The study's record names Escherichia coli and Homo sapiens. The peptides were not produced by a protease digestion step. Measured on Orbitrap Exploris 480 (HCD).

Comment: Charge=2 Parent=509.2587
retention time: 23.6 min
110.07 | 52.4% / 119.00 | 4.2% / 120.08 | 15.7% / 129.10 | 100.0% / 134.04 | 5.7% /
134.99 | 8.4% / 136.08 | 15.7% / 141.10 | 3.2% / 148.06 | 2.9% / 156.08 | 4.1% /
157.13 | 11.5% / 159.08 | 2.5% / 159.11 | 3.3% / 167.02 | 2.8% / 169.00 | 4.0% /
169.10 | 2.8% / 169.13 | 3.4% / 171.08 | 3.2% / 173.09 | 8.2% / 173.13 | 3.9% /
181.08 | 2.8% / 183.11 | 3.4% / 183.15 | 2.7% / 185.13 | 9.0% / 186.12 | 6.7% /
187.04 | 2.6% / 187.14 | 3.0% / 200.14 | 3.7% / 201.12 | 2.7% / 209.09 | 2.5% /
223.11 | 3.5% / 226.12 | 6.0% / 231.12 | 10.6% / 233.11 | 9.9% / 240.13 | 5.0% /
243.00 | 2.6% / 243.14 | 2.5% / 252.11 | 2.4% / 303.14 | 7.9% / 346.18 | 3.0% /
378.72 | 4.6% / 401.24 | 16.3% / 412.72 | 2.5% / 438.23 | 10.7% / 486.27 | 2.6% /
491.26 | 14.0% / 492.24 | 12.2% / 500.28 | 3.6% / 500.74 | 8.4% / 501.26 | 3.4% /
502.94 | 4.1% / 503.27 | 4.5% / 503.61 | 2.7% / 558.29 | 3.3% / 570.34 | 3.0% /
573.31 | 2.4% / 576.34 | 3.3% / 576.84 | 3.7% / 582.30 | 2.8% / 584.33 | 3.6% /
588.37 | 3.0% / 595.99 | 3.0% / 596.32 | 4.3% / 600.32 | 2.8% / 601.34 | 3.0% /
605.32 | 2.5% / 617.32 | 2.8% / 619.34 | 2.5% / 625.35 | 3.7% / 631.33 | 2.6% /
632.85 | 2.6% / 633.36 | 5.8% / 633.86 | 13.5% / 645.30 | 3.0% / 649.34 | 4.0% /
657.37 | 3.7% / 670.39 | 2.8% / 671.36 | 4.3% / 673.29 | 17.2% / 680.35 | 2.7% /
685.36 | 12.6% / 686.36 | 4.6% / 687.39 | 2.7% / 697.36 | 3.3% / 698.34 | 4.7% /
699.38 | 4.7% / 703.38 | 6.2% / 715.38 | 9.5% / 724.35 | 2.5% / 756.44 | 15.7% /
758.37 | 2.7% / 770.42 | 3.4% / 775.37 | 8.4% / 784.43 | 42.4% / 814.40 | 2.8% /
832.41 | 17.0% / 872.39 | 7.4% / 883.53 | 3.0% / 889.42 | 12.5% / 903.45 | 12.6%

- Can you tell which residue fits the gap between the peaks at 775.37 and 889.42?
  Gap: 114.05 | Match: asparagine (N) | Residue mass: 114.04

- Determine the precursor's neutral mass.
  1016.503 Da = 2 × (m/z − 1.00728).

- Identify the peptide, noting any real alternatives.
  1) KNGSLTNHF | 99%

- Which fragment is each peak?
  [(110.07, "imm(H)"), (120.08, "imm(F)"), (226.12, "b2-NH3"), (243.14, "b2"), (303.14, "y2"), (500.28, "b5"), (500.74, "precursor-NH3^2+"), (697.36, "b7-H2O"), (698.34, "b7-NH3"), (715.38, "b7"), (775.37, "y7"), (872.39, "y8-NH3"), (889.42, "y8")]